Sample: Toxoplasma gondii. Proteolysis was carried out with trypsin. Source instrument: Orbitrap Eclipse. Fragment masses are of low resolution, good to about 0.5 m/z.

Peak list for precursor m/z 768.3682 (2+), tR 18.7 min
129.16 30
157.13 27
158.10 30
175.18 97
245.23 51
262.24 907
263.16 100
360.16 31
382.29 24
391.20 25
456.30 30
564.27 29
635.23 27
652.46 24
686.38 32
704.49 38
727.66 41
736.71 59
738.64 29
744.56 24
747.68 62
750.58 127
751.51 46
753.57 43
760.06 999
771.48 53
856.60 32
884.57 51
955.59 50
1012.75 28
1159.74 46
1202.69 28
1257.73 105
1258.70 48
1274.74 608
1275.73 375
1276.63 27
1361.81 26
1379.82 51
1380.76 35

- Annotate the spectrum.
  y1 +R	175.18
y2 +S	262.24
y6	652.46
y16	1379.82
b5	456.30
b10	771.48
b11 +L	884.57
b12 +A	955.59
b13 +G	1012.75
b14 +F	1159.74
b15 +D	1274.74
y1-H2O	157.13
y2-NH3	245.23
y5-NH3	564.27
b10-H2O	753.57
b15-NH3	1257.73
a1	129.16
a11	856.60
b15-NH3 M+1	1258.70
b15 M+1	1275.73
y16 M+1	1380.76

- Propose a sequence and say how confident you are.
  RGGGQGGGGSLAGFDSR
ID confidence: secure, 99%

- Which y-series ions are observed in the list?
  y1, y2, y6 and y16.

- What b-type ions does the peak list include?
  b5, b10, b11, b12, b13, b14 and b15.